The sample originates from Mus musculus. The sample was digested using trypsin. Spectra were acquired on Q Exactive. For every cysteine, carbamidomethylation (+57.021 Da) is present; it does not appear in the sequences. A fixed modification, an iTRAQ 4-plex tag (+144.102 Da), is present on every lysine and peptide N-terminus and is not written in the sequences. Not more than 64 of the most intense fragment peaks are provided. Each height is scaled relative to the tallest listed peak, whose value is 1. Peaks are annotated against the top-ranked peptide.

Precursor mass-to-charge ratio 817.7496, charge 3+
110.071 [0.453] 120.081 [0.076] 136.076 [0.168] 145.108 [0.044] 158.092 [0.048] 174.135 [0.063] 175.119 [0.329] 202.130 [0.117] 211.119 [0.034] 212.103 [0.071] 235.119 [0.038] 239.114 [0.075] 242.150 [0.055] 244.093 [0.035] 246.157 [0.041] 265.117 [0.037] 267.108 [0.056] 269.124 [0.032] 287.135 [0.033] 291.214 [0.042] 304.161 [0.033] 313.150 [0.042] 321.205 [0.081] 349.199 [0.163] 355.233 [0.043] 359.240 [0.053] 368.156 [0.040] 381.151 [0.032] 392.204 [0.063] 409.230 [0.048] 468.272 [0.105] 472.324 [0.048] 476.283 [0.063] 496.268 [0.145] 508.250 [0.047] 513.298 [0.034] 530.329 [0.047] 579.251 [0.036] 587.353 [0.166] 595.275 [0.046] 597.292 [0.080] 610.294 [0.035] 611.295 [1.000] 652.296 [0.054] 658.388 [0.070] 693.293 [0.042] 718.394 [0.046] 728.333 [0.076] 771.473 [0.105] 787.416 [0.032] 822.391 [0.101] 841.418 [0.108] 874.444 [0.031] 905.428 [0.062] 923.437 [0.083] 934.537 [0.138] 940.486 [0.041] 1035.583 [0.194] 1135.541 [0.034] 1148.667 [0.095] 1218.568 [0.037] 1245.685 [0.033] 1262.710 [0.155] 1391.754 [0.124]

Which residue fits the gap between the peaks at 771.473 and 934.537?
It works out to 163.064, which fits tyrosine (Y) (residue mass 163.063).

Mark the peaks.
175.119 is y1, 304.161 is y2, 530.329 is y4, 658.388 is y5, 771.473 is y6, 934.537 is y7, 1035.583 is y8, 1148.667 is y9, 1262.710 is y10, 1391.754 is y11, 202.130 is b1, 349.199 is b2, 496.268 is b3, 611.295 is b4, 822.391 is b6, 923.437 is b7, 595.275 is b9^2, 652.296 is b10^2, 158.092 is y1-NH3, 287.135 is y2-NH3, 513.298 is y4-NH3, 1245.685 is y10-NH3, 905.428 is b7-H2O, 174.135 is a1, 321.205 is a2, 468.272 is a3, 211.119 is int TH-CO, 212.103 is int PN, 239.114 is int TH, 242.150 is int LQ, 244.093 is int EN, 265.117 is int TY, 267.108 is int HE, 313.150 is int PNT, 355.233 is int LQL, 368.156 is int THE, 381.151 is int HEN, 579.251 is int PNTHE, 693.293 is int PNTHEN, 110.071 is immonium H, 120.081 is immonium F, 136.076 is immonium Y, 145.108 is cleaved tag

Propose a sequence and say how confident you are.
GFFDPNTHENLTYLQLLER
Probability correct: 99%
Next best: nothing close

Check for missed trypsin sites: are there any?
No missed sites.